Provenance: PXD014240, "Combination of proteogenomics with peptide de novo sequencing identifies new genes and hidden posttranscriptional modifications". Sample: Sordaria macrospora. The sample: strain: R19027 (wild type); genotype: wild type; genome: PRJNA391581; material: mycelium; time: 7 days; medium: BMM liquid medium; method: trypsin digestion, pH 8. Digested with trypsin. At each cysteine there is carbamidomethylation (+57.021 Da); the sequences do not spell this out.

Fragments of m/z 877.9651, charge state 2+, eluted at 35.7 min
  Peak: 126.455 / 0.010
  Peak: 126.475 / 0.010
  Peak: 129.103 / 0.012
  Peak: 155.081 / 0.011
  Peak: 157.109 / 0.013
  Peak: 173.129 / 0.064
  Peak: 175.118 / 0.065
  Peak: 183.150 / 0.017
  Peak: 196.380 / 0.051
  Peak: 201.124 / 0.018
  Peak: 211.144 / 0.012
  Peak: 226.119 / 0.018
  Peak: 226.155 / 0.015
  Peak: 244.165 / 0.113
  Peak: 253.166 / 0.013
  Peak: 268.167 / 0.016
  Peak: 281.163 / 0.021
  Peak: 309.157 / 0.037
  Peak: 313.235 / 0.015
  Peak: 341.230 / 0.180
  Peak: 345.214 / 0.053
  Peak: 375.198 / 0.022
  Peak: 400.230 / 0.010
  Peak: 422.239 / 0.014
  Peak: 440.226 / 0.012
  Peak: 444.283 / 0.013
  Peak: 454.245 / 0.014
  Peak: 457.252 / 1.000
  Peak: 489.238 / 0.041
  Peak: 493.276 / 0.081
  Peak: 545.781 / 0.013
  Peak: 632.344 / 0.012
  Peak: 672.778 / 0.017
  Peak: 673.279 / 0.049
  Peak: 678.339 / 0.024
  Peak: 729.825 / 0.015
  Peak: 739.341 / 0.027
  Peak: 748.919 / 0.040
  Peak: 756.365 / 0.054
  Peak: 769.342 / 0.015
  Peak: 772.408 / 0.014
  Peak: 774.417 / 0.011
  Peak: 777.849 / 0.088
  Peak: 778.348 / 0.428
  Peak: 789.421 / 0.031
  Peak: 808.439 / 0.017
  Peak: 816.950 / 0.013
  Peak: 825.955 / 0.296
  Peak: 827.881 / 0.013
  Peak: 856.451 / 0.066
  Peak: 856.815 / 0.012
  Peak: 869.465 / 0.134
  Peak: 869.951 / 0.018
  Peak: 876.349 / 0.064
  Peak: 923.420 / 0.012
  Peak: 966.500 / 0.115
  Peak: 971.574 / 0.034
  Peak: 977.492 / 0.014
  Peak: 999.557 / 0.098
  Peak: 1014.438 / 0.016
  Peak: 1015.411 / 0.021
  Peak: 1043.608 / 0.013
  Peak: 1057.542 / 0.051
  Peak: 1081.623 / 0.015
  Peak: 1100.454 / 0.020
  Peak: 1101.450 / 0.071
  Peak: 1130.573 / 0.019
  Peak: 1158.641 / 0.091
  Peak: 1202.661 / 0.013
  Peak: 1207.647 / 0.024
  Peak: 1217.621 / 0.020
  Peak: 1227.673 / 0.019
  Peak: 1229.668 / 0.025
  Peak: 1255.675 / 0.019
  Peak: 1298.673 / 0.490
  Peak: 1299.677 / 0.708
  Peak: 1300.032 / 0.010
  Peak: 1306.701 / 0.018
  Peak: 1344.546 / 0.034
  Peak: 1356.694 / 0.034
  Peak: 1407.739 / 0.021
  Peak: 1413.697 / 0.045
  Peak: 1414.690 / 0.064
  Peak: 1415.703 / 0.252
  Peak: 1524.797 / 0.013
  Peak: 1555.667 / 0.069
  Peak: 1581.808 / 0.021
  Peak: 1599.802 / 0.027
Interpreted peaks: {"157.109": "y1-H2O", "175.118": "y1", "226.119": "int(GPA)", "313.235": "a3", "341.230": "b3", "400.230": "y4", "440.226": "y5-NH3", "457.252": "y5", "739.341": "y8-NH3", "756.365": "y8", "772.408": "b7-NH3", "789.421": "b7", "966.500": "y10", "999.557": "b9", "1298.673": "b12", "1299.677": "b12 isotope", "1414.690": "y14"}
Interpretation: ALRPTSYPIPSDGPAGR (prob. 0.80)